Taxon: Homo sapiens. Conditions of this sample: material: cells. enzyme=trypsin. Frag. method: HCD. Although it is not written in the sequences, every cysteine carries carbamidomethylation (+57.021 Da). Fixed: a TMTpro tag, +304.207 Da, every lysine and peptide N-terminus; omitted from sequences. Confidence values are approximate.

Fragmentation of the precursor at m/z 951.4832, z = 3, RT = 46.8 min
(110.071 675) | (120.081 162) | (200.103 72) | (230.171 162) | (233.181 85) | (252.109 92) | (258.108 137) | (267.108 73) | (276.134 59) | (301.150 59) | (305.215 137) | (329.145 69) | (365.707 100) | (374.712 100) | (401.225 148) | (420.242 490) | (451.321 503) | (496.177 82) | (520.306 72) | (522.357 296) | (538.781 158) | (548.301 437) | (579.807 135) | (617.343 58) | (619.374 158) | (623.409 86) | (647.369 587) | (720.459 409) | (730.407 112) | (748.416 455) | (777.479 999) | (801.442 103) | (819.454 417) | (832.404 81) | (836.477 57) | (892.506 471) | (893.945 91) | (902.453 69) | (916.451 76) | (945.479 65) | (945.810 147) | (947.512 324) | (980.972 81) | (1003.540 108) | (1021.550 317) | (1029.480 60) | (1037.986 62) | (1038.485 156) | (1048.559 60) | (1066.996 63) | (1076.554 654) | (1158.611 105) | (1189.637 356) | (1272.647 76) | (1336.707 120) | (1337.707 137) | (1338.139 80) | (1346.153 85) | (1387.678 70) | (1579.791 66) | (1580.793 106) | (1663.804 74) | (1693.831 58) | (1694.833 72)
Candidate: DQVTAQEIFQDNHEDGPTAK as its M+1 isotope
Est. probability: 0.65
Next best: DQVTAQEIFQ[+0.9840]DNHEDGPTAK, probability 0.20; DQVTAQEIFQDN[+0.9840]HEDGPTAK, probability 0.05
From protein: X-ray repair cross-complementing protein 5 (XRCC5, P13010)
Neutral mass: 2851.428 Da (M+1 peak)
Labelled peaks for the first candidate:
| m/z | ion |
|---|---|
| 451.321 | y1 |
| 522.357 | y2 |
| 623.409 | y3 |
| 720.459 | y4 |
| 777.479 | y5 |
| 892.506 | y6 |
| 1021.550 | y7 |
| 1158.611 | y8 |
| 579.807 | y8²⁺ |
| 1272.647 | y9 |
| 1387.678 | y10 |
| 420.242 | b1 |
| 548.301 | b2 |
| 647.369 | b3 |
| 748.416 | b4 |
| 819.454 | b5 |
| 947.512 | b6 |
| 1076.554 | b7 |
| 1189.637 | b8 |
| 1336.707 | b9 |
| 1579.791 | b11 |
| 1693.831 | b12 |
| 1037.986 | b15²⁺ |
| 1003.540 | y7-H2O |
| 730.407 | b4-H2O |
| 801.442 | b5-H2O |
| 1029.480 | b15-NH3²⁺ |
| 520.306 | a2 |
| 619.374 | a3 |
| 1048.559 | a7 |
| 945.479 | p-NH3³⁺ |
| 200.103 | internal AQ |
| 252.109 | internal NH |
| 258.108 | internal QE |
| 267.108 | internal HE |
| 276.134 | internal FQ |
| 301.150 | internal TAQ |
| 329.145 | internal AQE |
| 496.177 | internal DNHE |
| 110.071 | immonium H |
| 120.081 | immonium F |
| 305.215 | intact tag |
| 945.810 | p-NH3³⁺ 13C |
| 1038.485 | b15²⁺ 13C |
| 1337.707 | b9 13C |
| 1580.793 | b11 13C |
| 1694.833 | b12 13C |